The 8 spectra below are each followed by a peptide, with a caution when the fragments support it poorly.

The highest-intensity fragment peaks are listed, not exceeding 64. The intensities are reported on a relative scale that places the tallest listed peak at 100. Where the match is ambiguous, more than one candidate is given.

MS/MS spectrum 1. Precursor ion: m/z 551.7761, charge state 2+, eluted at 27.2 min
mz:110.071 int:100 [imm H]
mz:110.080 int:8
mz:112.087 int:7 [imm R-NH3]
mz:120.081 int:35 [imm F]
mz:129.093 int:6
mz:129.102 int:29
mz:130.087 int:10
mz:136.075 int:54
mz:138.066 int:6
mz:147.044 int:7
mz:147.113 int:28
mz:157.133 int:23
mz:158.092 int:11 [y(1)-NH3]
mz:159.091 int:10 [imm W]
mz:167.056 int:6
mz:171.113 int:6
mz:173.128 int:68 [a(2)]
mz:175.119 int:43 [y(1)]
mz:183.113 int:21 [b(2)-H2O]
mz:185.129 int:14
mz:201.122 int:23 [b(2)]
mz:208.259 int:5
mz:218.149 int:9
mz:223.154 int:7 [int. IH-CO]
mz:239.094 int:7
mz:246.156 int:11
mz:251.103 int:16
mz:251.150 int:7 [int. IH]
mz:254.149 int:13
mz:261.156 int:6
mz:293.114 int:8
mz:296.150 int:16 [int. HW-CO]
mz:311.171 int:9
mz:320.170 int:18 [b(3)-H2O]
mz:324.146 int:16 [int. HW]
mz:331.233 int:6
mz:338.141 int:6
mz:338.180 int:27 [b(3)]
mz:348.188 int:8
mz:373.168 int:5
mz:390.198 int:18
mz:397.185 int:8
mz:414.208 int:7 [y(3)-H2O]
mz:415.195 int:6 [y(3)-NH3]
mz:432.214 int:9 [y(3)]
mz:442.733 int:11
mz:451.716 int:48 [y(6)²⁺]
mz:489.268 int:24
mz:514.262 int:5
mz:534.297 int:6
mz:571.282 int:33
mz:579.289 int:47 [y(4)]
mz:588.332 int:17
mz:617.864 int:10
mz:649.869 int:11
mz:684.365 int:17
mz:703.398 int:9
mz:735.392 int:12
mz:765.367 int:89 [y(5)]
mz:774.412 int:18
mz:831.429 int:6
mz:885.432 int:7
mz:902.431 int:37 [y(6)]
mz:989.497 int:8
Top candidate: SIHWFQER
P(correct): 95%
Formula: C51H71N15O13

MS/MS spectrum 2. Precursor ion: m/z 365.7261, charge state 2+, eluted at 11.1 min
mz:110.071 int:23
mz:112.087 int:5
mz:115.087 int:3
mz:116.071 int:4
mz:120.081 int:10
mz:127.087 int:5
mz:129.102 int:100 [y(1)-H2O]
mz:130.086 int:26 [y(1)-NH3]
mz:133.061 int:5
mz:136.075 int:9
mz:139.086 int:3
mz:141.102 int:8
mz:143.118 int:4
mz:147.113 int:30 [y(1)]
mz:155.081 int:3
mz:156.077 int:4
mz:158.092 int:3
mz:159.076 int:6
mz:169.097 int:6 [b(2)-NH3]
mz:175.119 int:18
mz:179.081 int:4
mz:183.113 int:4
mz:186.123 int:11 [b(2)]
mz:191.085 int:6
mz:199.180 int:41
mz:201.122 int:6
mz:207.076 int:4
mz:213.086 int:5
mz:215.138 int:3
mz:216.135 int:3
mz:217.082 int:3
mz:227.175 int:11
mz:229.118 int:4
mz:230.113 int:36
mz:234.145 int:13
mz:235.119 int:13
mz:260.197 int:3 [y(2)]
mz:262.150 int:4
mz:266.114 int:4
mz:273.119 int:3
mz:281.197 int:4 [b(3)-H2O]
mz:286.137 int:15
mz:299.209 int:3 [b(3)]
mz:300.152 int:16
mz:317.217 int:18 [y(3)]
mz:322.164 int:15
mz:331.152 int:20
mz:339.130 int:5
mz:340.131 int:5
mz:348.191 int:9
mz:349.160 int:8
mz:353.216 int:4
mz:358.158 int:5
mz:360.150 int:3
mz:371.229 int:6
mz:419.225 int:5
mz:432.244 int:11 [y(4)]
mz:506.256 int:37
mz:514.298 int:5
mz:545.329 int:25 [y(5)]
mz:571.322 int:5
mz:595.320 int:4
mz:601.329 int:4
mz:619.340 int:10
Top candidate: GKLDGLK
P(correct): 80%
Other possibilities: GKIDGLK (20%)
Leucine and isoleucine cannot be told apart here.

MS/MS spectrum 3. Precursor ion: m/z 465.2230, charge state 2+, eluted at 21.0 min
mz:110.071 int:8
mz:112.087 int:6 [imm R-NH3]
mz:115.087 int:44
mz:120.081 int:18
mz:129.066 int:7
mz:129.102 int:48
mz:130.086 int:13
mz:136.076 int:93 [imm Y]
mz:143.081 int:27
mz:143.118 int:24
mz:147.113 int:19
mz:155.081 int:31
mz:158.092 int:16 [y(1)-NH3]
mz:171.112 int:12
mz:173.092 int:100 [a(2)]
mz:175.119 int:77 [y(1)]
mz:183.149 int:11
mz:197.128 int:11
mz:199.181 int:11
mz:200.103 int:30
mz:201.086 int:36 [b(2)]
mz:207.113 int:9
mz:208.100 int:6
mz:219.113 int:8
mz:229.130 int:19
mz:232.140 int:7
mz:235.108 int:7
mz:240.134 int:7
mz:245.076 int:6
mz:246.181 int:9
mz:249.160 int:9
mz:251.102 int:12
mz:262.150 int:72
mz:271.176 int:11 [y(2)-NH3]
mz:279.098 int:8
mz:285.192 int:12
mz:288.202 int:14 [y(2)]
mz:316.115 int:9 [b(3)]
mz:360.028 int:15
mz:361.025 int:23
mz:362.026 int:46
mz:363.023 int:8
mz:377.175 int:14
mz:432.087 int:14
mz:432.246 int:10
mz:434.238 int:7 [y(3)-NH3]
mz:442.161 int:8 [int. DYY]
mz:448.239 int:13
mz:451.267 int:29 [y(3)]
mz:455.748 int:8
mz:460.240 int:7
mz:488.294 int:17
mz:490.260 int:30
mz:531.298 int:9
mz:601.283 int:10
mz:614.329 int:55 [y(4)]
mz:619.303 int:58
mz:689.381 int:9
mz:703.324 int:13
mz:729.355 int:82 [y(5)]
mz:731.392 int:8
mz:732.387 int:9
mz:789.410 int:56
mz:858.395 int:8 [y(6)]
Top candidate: AEDYYLR
P(correct): 99%
Formula: C42H60N10O14

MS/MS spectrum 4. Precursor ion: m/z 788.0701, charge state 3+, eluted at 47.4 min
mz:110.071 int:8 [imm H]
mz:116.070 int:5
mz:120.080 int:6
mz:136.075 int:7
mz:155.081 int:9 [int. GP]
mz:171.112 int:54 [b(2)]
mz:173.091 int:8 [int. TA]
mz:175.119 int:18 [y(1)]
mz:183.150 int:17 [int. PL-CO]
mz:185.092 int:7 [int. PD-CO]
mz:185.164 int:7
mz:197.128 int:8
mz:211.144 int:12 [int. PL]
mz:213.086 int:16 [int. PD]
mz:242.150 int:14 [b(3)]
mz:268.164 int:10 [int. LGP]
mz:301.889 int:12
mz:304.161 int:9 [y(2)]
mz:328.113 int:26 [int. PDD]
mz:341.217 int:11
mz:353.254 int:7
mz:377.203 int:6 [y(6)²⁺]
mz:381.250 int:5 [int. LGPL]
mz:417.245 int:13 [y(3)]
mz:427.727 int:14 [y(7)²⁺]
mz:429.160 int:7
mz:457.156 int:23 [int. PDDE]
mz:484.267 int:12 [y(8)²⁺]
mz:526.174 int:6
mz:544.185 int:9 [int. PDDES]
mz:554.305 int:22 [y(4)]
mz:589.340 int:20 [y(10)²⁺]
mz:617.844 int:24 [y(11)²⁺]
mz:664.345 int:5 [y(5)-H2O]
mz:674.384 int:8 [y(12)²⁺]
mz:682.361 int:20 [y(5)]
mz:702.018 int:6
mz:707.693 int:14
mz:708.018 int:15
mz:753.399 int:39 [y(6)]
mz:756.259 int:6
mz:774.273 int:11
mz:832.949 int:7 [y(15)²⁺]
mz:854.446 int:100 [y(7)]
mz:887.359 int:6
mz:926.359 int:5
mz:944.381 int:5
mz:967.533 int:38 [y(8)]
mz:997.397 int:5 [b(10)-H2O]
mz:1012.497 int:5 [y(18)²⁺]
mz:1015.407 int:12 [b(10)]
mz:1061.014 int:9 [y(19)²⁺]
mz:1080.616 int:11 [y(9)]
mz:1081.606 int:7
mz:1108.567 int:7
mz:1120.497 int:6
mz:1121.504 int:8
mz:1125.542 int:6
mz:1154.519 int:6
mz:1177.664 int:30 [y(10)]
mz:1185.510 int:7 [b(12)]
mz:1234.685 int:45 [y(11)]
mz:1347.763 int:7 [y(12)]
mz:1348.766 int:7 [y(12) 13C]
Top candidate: IGAPDDESTELGPLITAQHLER
P(correct): 99%
Formula: C101H164N28O37

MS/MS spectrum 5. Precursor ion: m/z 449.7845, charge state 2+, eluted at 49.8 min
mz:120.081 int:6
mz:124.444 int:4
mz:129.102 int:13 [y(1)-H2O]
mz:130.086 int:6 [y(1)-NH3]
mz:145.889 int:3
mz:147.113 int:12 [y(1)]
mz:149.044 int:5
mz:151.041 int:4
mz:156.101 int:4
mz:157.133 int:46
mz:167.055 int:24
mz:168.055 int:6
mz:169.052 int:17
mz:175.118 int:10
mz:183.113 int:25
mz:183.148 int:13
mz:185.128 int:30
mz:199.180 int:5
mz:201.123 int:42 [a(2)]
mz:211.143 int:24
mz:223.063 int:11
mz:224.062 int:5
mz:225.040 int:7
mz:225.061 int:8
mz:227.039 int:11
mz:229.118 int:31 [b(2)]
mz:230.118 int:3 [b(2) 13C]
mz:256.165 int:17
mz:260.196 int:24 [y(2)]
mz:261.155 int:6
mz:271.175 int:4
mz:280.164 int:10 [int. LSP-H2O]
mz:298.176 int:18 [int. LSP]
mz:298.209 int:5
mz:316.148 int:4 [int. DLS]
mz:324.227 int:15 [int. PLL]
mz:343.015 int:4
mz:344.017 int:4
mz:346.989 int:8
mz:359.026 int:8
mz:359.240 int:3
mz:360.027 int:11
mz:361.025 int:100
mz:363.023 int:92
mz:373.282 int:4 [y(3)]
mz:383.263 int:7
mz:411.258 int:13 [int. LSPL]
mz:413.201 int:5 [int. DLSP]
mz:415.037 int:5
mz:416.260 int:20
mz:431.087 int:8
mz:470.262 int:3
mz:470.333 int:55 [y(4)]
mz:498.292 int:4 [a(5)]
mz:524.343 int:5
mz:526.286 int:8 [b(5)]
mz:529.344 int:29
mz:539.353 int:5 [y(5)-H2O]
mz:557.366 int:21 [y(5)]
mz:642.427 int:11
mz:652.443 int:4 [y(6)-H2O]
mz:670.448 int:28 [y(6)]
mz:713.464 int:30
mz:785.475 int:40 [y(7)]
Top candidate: LDLSPLLK
P(correct): 99%
Formula: C42H75N9O12

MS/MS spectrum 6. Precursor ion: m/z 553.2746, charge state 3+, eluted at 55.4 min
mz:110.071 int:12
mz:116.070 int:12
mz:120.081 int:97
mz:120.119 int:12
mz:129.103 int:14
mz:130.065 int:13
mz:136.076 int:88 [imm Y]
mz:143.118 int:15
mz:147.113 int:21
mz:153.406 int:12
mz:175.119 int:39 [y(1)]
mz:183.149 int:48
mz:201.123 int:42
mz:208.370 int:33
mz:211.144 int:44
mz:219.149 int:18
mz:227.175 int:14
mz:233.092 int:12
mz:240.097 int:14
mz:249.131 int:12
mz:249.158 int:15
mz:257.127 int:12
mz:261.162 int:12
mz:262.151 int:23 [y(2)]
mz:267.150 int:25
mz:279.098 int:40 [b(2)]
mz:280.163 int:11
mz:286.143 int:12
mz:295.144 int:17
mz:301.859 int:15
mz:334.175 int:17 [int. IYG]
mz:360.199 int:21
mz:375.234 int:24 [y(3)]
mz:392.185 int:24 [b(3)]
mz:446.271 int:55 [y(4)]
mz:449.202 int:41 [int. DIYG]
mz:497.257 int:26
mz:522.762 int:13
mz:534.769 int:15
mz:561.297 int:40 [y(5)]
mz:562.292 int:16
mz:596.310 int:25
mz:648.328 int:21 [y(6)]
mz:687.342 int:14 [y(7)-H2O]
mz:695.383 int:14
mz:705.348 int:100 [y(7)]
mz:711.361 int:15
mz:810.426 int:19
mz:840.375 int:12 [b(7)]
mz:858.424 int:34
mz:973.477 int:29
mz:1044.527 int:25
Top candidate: YDIYGLDIGSDAISR
P(correct): 99%
Formula: C73H112N18O26

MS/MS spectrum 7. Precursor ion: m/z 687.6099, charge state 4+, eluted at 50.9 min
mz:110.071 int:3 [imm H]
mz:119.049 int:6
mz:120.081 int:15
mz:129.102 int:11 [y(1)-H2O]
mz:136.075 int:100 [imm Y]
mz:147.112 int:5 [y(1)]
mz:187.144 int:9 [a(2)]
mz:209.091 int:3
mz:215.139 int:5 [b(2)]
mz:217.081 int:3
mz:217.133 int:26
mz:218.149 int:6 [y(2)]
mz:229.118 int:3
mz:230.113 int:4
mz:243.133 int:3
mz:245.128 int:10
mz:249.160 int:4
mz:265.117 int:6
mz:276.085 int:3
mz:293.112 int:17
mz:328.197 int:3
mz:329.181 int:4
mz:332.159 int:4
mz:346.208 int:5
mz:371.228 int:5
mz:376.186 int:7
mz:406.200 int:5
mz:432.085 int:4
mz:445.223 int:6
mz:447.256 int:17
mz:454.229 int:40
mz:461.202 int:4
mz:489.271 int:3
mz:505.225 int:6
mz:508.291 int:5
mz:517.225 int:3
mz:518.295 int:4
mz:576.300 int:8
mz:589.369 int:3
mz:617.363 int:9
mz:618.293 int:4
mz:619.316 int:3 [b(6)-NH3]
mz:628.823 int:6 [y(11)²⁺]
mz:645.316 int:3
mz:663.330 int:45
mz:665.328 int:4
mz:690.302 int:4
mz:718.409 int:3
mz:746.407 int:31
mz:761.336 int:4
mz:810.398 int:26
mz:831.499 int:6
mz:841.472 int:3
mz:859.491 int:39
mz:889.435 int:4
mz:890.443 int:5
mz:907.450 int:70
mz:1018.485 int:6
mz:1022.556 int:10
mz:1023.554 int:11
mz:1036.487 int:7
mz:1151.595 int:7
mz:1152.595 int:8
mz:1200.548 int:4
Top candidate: TLQVHGQEVDTIGIPIHWGYEGVAK
P(correct): 60%
Other possibilities: another sequence or form (40%)

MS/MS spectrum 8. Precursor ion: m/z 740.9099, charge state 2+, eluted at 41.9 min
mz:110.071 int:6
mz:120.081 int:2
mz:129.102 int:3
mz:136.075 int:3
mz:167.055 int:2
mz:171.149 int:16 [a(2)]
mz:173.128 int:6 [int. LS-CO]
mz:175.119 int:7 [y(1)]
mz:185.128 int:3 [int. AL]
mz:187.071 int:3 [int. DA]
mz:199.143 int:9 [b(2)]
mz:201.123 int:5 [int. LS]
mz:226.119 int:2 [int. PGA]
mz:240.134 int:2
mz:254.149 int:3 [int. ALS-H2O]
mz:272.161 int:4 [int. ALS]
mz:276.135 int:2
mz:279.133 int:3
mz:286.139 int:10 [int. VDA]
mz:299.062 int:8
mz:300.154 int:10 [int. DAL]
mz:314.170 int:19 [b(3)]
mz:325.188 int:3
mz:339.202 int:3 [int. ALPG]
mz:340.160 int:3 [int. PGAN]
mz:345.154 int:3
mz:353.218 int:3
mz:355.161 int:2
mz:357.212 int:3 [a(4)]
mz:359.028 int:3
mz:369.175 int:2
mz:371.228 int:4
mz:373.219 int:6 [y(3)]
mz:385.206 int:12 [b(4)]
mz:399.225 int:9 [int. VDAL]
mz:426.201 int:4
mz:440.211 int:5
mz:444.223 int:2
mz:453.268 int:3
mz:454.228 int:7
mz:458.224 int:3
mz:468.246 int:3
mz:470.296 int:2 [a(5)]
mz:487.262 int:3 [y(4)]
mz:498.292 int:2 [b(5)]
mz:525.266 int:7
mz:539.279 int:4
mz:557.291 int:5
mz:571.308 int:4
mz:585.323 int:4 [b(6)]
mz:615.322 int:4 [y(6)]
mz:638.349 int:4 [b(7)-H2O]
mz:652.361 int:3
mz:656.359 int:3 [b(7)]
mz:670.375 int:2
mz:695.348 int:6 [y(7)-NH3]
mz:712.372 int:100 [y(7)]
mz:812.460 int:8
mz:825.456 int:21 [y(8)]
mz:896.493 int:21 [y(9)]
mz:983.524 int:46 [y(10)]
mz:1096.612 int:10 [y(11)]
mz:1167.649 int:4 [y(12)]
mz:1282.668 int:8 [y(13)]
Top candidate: VVDALSALPGANPTR
P(correct): 99%
Formula: C64H109N19O21

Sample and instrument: For digestion, trypsin was used. Tandem mass spectra were obtained on Q Exactive by means of HCD fragmentation.